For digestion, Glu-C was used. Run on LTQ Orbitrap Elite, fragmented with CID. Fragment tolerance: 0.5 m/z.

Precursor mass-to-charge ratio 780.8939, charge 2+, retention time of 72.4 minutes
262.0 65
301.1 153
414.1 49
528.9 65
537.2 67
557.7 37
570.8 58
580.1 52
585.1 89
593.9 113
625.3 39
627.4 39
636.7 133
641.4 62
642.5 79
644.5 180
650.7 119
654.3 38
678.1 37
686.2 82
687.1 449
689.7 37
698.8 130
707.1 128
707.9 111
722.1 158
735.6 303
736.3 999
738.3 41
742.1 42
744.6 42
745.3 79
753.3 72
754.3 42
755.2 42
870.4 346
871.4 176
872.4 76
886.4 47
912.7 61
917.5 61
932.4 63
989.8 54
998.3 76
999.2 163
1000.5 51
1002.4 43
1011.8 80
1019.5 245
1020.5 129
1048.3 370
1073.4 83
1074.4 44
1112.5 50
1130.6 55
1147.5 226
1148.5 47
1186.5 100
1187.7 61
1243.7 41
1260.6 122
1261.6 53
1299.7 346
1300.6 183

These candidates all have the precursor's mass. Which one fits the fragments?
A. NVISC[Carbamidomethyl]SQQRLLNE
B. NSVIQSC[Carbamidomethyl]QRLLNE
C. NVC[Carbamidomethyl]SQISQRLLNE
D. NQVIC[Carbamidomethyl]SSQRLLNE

B.

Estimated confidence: secure, 99%
Fragment ions:
262.0	y2+
301.1	b3+
414.1	b4+
593.9	b10++
627.4	y5-NH3+
644.5	y5+
917.5	b8+
932.4	y7+
1002.4	y8-NH3+
1019.5	y8+
1020.5	y8+ 13C
1073.4	b9+
1074.4	b9+ 13C
1147.5	y9+
1148.5	y9+ 13C
1186.5	b10+
1187.7	b10+ 13C
1243.7	y10-NH3+
1260.6	y10+
1261.6	y10+ 13C
1299.7	b11+
1300.6	b11+ 13C